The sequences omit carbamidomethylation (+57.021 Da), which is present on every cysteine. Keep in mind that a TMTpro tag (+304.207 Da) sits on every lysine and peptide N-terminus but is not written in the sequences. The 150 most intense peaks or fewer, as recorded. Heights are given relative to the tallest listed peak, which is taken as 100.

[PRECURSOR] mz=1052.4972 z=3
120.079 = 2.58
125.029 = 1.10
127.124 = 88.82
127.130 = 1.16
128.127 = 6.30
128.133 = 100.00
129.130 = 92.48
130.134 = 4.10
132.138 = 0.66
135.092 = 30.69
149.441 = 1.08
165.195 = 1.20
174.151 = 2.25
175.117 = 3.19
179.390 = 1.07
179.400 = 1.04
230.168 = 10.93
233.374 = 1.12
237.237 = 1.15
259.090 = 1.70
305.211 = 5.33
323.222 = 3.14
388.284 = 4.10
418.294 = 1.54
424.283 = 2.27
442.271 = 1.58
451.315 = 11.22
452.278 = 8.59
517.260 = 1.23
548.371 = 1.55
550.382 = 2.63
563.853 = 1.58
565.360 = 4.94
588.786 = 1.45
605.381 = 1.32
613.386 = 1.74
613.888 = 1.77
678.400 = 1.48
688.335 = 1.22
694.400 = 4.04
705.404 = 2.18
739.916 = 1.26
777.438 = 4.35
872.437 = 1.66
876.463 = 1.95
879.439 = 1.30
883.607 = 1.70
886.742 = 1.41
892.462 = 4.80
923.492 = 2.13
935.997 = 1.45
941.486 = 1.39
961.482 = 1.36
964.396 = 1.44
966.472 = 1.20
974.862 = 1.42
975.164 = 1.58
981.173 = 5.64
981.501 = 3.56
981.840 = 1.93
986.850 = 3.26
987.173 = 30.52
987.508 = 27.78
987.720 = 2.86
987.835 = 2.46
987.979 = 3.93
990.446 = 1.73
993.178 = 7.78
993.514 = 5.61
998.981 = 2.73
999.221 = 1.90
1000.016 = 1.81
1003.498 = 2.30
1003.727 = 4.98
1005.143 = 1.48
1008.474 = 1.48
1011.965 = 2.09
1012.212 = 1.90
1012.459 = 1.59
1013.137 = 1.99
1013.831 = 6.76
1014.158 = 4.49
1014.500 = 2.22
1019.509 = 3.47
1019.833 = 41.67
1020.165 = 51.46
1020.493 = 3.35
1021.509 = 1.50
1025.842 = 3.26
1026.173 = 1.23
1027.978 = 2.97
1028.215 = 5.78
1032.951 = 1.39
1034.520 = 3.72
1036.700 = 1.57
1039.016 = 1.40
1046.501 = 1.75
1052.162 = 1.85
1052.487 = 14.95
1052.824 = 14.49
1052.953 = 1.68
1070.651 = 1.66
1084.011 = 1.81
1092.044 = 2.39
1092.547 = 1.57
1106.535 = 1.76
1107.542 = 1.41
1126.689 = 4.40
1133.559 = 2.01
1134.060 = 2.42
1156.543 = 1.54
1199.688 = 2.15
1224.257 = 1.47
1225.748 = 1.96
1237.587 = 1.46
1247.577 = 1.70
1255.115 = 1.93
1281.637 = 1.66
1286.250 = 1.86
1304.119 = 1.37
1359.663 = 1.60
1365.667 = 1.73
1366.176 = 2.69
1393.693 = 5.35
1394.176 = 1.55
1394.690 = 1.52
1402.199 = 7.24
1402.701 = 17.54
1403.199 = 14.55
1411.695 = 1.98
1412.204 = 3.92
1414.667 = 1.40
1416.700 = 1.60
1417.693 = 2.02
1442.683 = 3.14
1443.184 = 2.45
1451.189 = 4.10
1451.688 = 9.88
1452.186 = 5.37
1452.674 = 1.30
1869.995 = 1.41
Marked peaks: {"451.315": "y1 +K", "883.607": "y2 +K", "1126.689": "y4 +NE", "563.853": "y4++", "613.386": "y5++ +V", "1869.995": "y10", "1000.016": "y11++ +E", "452.278": "b1 +F", "565.360": "b2 +L", "694.400": "b3 +E", "990.446": "b5 +T[Phospho]D", "1034.520": "y12-H3PO4++", "1092.044": "y13-H3PO4++", "777.438": "b4-H3PO4", "892.462": "b5-H3PO4", "424.283": "a1", "1019.833": "precursor-H3PO4+++", "1052.487": "precursor+++", "120.079": "imm F", "305.211": "tag ion", "127.124": "reporter ion", "127.130": "reporter ion", "128.127": "reporter ion", "128.133": "reporter ion", "129.130": "reporter ion", "130.134": "reporter ion", "132.138": "reporter ion", "613.888": "y5++ M+1", "1020.165": "precursor-H3PO4+++ M+1", "1020.493": "precursor-H3PO4+++ M+2", "1052.824": "precursor+++ M+1", "1092.547": "y13-H3PO4++ M+1"}
Candidate: FLET[Phospho]DS[Phospho]EEEQEEVNEKK [confident, 99%]
Matched intensity: 57%; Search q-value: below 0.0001; Organism: Homo sapiens; Neutral mass: 3154.470 Da

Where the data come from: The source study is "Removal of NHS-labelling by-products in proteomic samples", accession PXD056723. Organisms in this study: Homo sapiens and Bos taurus. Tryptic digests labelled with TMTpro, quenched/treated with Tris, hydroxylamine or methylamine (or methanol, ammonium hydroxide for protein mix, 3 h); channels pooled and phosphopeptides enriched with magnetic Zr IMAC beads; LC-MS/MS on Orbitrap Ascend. The digest was prepared with trypsin. MS instrument: Orbitrap Ascend | fragmentation: HCD.